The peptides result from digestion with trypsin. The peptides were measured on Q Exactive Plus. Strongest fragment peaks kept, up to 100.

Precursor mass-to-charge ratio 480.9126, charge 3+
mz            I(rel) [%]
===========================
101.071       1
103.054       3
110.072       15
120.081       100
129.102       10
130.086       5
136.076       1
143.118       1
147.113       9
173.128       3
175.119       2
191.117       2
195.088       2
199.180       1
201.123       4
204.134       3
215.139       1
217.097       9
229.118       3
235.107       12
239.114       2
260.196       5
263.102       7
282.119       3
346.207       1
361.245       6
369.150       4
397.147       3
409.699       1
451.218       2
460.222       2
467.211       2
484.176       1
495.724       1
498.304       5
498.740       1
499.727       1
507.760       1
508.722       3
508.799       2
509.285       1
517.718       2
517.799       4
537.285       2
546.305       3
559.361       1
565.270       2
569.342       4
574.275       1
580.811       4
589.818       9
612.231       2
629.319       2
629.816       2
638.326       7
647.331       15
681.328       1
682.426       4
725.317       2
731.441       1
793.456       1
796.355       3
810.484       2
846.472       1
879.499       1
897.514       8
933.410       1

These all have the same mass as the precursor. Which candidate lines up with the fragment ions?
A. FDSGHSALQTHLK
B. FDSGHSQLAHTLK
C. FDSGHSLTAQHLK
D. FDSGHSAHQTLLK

B
Matches among the b and y ions: 10 for A, 12 for B, 9 for C and 9 for D.

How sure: 0.99
Fragment assignments: 101.071 imm. Q, 110.072 imm. H, 120.081 imm. F, 129.102 y1-H2O, 130.086 y1-NH3, 147.113 y1, 195.088 internal-GH, 215.139 internal-TL, 235.107 a2, 239.114 internal-HT, 260.196 y2, 263.102 b2, 282.119 internal-SGH, 361.245 y3, 369.150 internal-SGHS, 397.147 internal-DSGH, 498.304 y4, 546.305 y10++, 569.342 y5, 580.811 y11-H2O++, 589.818 y11++, 638.326 y12-H2O++, 647.331 y12++, 682.426 y6, 793.456 y7-NH3, 810.484 y7, 879.499 y8-H2O, 897.514 y8